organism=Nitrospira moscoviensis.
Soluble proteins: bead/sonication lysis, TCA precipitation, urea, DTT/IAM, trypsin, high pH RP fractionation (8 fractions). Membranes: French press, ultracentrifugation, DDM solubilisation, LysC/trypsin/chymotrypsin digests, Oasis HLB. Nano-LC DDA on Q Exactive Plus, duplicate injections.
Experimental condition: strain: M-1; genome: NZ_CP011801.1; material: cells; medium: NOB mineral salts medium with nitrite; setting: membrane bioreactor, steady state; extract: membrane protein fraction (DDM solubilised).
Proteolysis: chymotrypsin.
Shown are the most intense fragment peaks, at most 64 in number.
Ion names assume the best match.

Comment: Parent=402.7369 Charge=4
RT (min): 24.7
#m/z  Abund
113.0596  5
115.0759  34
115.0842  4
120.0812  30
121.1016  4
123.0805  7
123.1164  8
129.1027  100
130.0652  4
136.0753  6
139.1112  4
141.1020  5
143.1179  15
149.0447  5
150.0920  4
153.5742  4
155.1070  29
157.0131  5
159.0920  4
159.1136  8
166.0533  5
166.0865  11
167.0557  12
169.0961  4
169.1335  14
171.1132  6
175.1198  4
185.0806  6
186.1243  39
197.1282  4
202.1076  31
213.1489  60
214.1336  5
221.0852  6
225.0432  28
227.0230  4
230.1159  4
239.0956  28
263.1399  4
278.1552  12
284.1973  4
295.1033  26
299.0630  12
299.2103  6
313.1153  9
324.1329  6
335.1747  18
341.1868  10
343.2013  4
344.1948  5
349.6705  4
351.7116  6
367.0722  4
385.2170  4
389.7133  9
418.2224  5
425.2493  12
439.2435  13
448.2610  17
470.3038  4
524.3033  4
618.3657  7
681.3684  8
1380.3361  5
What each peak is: y2+ 278.1552, y3+ 335.1747, y4+ 448.2610, y6+ 618.3657, b6+ 681.3684, b6++ 341.1868, b7++ 389.7133, b8++ 439.2435, b10++ 524.3033, b12+++ 425.2493
Proposed sequence: KHRAGMPVLGILGKM [90%]
Modified residues: none; Elemental formula: C71H126N22O16S2; Calculated mass: 1606.9164 Da; Matched intensity: 14%; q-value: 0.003; Neutral mass: 1606.918 Da; Peptide ends: one end was not made by the enzyme; Residues whose order the peaks leave open: K1-M6, K14-M15